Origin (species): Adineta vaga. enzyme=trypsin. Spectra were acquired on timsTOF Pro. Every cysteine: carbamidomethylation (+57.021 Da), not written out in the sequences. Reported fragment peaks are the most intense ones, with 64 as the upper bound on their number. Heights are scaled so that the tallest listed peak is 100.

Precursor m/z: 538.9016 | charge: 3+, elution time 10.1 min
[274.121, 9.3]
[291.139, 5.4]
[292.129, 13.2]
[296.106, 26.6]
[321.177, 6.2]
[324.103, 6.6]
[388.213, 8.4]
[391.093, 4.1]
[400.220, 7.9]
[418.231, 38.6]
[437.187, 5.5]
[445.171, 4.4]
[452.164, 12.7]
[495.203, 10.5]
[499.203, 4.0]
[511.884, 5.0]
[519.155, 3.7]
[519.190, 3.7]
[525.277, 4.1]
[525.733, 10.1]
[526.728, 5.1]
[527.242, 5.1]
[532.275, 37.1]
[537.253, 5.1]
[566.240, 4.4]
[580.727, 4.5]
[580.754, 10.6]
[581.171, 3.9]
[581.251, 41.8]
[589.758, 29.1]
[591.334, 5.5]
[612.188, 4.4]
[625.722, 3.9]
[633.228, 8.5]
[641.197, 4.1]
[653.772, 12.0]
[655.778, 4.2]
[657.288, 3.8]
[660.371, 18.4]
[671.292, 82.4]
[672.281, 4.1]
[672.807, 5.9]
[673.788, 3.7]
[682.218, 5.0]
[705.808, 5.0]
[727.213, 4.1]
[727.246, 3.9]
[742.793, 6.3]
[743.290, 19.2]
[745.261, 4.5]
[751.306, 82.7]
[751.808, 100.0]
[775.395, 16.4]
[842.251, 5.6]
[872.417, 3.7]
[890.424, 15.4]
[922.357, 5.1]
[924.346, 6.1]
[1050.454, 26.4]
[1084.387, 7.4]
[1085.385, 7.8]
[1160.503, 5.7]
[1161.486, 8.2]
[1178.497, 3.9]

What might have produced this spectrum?
ICYQCDDKNPSSK
Match confidence: secure

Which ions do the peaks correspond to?
b2 274.121 | int(YQ) 292.129 | int(CY-CO) 296.106 | y3 321.177 | int(CY) 324.103 | int(CDD) 391.093 | y4-H2O 400.220 | y4 418.231 | b3 437.187 | int(CYQ) 452.164 | int(QCDD) 519.155 | int(CDDK) 519.190 | y9²⁺ 525.733 | y5 532.275 | y10-H2O²⁺ 580.754 | y10-NH3²⁺ 581.251 | y10²⁺ 589.758 | int(CYQC) 612.188 | y6 660.371 | y11²⁺ 671.292 | y12-NH3²⁺ 742.793 | y12²⁺ 751.306 | y12²⁺ isotope 751.808 | y7 775.395 | y8-H2O 872.417 | y8 890.424 | y9 1050.454 | y10-H2O 1160.503 | y10-NH3 1161.486

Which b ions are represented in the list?
b2 and b3.

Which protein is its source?
CHHC U11-48K-type domain-containing protein (XAT740_LOCUS25179, A0A814YGR3, Adineta ricciae), residues 269 to 281; number of other genes with the same peptide: 8.